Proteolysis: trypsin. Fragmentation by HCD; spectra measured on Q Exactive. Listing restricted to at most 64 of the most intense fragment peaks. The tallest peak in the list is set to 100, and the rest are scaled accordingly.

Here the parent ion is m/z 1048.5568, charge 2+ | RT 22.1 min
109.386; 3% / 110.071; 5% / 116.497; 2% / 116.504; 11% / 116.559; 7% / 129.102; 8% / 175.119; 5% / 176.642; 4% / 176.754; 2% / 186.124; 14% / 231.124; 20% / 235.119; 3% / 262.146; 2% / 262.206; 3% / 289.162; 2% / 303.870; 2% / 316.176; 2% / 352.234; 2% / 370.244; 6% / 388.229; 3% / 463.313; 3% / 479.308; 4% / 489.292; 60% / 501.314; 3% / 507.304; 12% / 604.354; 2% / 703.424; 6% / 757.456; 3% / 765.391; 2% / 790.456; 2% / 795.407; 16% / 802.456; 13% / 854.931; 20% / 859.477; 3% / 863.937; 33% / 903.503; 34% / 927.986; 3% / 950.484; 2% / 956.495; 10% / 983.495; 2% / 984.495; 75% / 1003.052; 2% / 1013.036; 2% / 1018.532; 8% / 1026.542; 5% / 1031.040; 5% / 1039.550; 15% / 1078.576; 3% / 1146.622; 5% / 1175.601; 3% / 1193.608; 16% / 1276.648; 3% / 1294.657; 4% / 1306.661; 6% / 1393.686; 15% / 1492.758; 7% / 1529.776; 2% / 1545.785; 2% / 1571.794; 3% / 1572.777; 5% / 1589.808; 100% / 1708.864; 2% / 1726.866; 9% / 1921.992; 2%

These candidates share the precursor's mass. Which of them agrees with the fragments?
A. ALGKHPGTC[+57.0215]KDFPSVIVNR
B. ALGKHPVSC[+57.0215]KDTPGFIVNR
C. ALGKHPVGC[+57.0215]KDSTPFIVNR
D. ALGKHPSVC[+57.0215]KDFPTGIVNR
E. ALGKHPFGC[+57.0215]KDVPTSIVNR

Answer: B
Tally of matched b and y ions: 18 for A, 28 for B, 20 for C, 26 for D and 18 for E.

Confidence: firm, 99%
Peak assignments:
imm(H): 110.071
y1: 175.119
GK internal: 186.124
HP internal: 235.119
y2: 289.162
b4-18: 352.234
b4: 370.244
y3: 388.229
a5: 479.308
b5-18: 489.292
y4: 501.314
b5: 507.304
b6: 604.354
b7: 703.424
b8: 790.456
y14(2+): 795.407
y7: 802.456
y15(2+): 863.937
y8: 903.503
y16(2+): 927.986
b9: 950.484
y17(2+): 956.495
y18(2+): 1013.036
y9: 1018.532
precursor-18(2+): 1039.550
b10: 1078.576
y10: 1146.622
b11-18: 1175.601
b11: 1193.608
b12-18: 1276.648
b12: 1294.657
y11: 1306.661
y12: 1393.686
y13: 1492.758
y14-18: 1571.794
y14-17: 1572.777
y14: 1589.808
y15: 1726.866
b18: 1921.992